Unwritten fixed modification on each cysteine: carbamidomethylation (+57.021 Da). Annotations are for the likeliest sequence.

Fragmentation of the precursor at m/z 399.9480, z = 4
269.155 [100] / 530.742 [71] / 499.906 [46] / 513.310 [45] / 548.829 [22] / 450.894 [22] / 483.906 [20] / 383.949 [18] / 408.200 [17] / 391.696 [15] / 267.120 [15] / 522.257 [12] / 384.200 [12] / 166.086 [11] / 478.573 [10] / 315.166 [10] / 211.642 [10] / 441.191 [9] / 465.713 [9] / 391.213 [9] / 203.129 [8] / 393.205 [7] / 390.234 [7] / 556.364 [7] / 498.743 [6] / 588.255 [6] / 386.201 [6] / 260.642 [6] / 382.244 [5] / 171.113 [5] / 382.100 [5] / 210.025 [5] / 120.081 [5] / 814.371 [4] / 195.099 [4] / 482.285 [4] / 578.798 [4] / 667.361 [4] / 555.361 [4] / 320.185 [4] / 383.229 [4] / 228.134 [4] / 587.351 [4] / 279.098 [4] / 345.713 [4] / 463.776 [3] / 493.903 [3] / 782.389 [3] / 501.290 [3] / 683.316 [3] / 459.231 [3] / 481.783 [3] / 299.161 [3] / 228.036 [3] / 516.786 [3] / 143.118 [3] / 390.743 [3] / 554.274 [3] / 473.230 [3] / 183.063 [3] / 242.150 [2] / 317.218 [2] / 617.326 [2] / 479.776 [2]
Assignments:
* 166.086 = y(1)
* 211.642 = y(3)++
* 269.155 = y(4)++
* 408.200 = y(6)++
* 465.713 = y(7)++
* 522.257 = y(8)++
* 578.798 = y(9)++
* 386.201 = y(9)+++
* 450.894 = y(11)+++
* 499.906 = y(12)+++
* 441.191 = b(4)
* 554.274 = b(5)
* 667.361 = b(6)
* 782.389 = b(7)
* 391.696 = b(7)++
* 473.230 = b(8)++
* 530.742 = b(9)++
* 588.255 = b(10)++
* 203.129 = y(3)-NH3++
* 260.642 = y(4)-NH3++
* 383.949 = prec-CH4SO++++
* 279.098 = int(DY)
* 120.081 = imm(F)
* 384.200 = prec-CH4SO++++ M+1
Candidate peptides:
* VM(ox)GHLLDYDDKKF | 99%
Mods: oxidation on M2; Explained intensity: 61%; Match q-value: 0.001; From protein: Heat shock protein 90B (HSP90B, A0A220IUF1); Organism: Chlamydomonas reinhardtii; Neutral mass: 1595.763 Da

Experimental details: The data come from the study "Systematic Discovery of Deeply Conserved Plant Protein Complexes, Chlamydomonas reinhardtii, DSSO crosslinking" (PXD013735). Derived from Chlamydomonas reinhardtii. Recorded for this sample: run type: fraction series; strain: UTEX 90; material: whole-cell native extract; treatment: DSSO crosslinking (0.5 mM, 1 hour); extract: size exclusion chromatography fraction of native extract; fraction: SEC fraction 14. Digestion was done with chymotrypsin. Instrument: Orbitrap Fusion Lumos (fragmentation by CID).